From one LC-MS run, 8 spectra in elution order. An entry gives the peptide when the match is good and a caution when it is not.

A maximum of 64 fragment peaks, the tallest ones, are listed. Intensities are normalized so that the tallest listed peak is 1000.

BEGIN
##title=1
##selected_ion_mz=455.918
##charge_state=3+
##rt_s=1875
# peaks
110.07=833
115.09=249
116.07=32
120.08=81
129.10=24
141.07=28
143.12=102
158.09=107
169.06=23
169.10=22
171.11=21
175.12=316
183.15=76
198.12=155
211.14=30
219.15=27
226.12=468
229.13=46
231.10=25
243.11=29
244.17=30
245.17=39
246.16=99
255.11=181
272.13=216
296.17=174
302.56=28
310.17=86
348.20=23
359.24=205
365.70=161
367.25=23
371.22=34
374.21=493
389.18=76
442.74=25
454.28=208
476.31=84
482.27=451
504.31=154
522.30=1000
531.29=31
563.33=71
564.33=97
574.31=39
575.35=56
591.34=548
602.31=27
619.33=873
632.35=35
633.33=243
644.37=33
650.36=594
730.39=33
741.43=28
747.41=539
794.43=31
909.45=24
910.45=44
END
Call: HRDPLPSAVFAR
Confidence: low
Alternatives: HRDPLSPAVFAR [very low]
The peaks leave doubt about the order of one residue pair.
Interpreted peaks (first sequence):
175.12 → y1
246.16 → y2
563.33 → y5
650.36 → y6
747.41 → y7
374.21 → y7^2
619.33 → b5
310.17 → b5^2
158.09 → y1-17
229.13 → y2-17
632.35 → y6-18
633.33 → y6-17
730.39 → y7-17
365.70 → y7-17^2
602.31 → b5-17
591.34 → a5
143.12 → internal-AV-28
171.11 → internal-AV
183.15 → internal-PL-28
211.14 → internal-PL
272.13 → internal-RD
482.27 → internal-RDPL
110.07 → Imm-H
120.08 → Imm-F

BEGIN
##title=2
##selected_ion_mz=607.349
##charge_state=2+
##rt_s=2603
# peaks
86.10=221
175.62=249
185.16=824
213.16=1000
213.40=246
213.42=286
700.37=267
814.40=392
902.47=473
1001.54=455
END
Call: LVVTTGGTGVGPR
Confidence: fairly high
Mods: none
Interpreted peaks:
700.37 → y8
902.47 → y10
1001.54 → y11
213.16 → b2
185.16 → a2
86.10 → Imm-L/I

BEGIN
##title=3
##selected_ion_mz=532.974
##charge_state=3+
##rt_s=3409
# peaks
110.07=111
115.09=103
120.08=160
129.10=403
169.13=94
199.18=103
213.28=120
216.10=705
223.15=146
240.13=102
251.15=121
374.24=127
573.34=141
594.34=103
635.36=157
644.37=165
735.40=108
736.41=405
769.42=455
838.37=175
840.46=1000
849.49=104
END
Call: LVRAEAEAIAAQKVGA
Confidence: fairly high
Mods: none
Interpreted peaks:
374.24 → y4
573.34 → y6
644.37 → y7
769.42 → b7
840.46 → b8

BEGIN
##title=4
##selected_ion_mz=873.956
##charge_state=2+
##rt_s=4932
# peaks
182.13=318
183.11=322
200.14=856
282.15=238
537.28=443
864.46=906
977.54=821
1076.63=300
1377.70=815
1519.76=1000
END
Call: QVAAGEDVILVDQYAR
Confidence: fairly high
Mods: none
Interpreted peaks:
537.28 → y4
864.46 → y7
977.54 → y8
1076.63 → y9
1377.70 → y12
1519.76 → y14
282.15 → b3-17
200.14 → a2

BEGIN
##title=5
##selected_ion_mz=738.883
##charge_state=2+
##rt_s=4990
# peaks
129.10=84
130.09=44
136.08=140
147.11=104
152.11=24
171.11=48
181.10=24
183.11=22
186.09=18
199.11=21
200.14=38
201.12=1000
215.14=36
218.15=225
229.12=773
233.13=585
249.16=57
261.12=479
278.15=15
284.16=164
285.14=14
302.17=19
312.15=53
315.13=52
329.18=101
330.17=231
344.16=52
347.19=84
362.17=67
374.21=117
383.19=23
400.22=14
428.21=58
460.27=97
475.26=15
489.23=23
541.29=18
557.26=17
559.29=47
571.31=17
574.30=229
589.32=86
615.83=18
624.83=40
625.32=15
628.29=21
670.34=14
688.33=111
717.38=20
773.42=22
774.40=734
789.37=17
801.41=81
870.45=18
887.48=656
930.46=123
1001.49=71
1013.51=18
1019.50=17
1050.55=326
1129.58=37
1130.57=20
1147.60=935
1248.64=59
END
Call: DLTPYLGQEIEAK
Confidence: high
Mods: none
Interpreted peaks:
147.11 → y1
218.15 → y2
347.19 → y3
460.27 → y4
589.32 → y5
717.38 → y6
774.40 → y7
887.48 → y8
1050.55 → y9
1147.60 → y10
574.30 → y10^2
1248.64 → y11
624.83 → y11^2
229.12 → b2
330.17 → b3
1130.57 → b10
129.10 → y1-18
130.09 → y1-17
200.14 → y2-18
329.18 → y3-18
571.31 → y5-18
1129.58 → y10-18
615.83 → y11-18^2
312.15 → b3-18
201.12 → a2
302.17 → a3
171.11 → internal-LG
181.10 → internal-TP-18
186.09 → internal-GQ
199.11 → internal-TP
215.14 → internal-LT
233.13 → internal-PY-28
261.12 → internal-PY
315.13 → internal-GQE
344.16 → internal-TPY-18
362.17 → internal-TPY
374.21 → internal-PYL
428.21 → internal-LGQE
475.26 → internal-LTPY
559.29 → internal-PYLGQ
688.33 → internal-PYLGQE
136.08 → Imm-Y

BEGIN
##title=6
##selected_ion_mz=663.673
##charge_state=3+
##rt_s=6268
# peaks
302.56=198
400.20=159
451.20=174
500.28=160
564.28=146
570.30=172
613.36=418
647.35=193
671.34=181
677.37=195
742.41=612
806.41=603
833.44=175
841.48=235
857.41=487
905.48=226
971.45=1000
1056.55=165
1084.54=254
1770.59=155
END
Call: RQDGLTGENLVELLEM(ox)R
Confidence: high
Mods: oxidation on M16
Interpreted peaks:
451.20 → y3
564.28 → y4
677.37 → y5
806.41 → y6
905.48 → y7
400.20 → b3
570.30 → b5
671.34 → b6
857.41 → b8
971.45 → b9
1084.54 → b10
500.28 → y4-64
742.41 → y6-64
841.48 → y7-64
1056.55 → a10

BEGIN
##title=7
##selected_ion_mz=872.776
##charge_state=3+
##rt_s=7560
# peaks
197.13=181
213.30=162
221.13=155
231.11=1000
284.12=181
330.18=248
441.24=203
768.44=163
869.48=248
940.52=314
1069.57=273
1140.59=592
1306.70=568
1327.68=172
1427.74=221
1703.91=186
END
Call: FTVPVGEDASSVTSVAEATIEHLTR
Confidence: fairly high
Mods: none
Interpreted peaks:
768.44 → y6
869.48 → y7
940.52 → y8
1069.57 → y9
1140.59 → y10
1427.74 → y13
231.11 → b2-18
330.18 → b3-18
221.13 → a2
197.13 → internal-VP

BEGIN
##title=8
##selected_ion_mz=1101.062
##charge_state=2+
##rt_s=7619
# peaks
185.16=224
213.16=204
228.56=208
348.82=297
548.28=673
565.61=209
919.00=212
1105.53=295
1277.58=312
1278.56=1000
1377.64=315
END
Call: VLIANSNLVGDWANWPEFR
Confidence: low
Interpreted peaks:
548.28 → y4
1105.53 → y8
1277.58 → y10
213.16 → b2
185.16 → a2

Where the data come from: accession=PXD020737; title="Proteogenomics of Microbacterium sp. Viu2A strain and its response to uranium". Origin (species): Microbacterium sp. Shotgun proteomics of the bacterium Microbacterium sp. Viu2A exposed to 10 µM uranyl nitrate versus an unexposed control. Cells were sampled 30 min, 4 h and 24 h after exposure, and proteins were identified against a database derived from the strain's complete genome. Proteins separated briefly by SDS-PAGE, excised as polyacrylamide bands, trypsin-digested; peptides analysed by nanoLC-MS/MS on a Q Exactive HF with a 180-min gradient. Sample details: strain: Viu2A. Proteins were proteolysed with trypsin. MS instrument: Q Exactive HF.